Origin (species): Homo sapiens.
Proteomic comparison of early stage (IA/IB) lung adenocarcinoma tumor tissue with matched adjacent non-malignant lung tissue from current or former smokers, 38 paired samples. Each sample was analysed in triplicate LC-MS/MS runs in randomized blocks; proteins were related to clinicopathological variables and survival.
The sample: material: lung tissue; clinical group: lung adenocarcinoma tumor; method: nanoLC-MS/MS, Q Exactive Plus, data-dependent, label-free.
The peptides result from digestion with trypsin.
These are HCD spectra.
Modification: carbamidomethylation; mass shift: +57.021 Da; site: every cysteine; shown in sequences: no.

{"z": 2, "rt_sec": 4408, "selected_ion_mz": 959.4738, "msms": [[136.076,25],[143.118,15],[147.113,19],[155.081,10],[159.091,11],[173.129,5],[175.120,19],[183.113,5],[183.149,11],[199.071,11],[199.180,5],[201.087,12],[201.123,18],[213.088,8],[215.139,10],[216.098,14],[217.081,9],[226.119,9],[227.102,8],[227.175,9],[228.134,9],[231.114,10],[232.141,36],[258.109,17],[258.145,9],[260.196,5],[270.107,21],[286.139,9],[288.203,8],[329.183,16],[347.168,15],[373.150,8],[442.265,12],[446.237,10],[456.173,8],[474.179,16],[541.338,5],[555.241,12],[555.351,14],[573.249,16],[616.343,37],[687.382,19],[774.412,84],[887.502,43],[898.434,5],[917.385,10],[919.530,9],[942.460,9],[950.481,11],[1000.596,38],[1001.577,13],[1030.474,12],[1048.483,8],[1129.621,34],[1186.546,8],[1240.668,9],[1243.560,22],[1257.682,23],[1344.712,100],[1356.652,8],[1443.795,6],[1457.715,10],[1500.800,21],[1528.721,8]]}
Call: DTAEGVSQELISAGLVDGR via the M+1 peak
Est. probability: 0.90
Other candidates: nothing close
Mods: none; Elemental formula: C79H133N23O32; Protein match: Serine/threonine-protein kinase OSR1 (OXSR1, O95747); Taxon: Homo sapiens; Neutral mass: 1916.933 Da (M+1 peak); Order not shown by the fragments: D1-T2, A3-E4, G14-L15
Assigned peaks:
y13 1344.712
y8 774.412
y9 887.502
y10 1000.596
y6 616.343
y2 232.141
y11 1129.621
y12 1257.682
y15 1500.800
b3-H2O 270.107
y1 175.120
y7 687.382
internal IS 201.123
internal QE 258.109
internal ISAG 329.183
b6 573.249
b5 474.179
y3 347.168
internal SQ 216.098
b10 1030.474
internal AE 201.087
b6-H2O 555.241
b2-H2O 199.071
p-NH3 2+ 950.481
b9 917.385
y4 446.237
internal LI 227.175
y12-NH3 1240.668
b2 217.081
internal EGV 286.139
b5-H2O 456.173
y14 1443.795
internal LI-CO 199.180
internal IS-CO 173.129
internal IS-H2O 183.113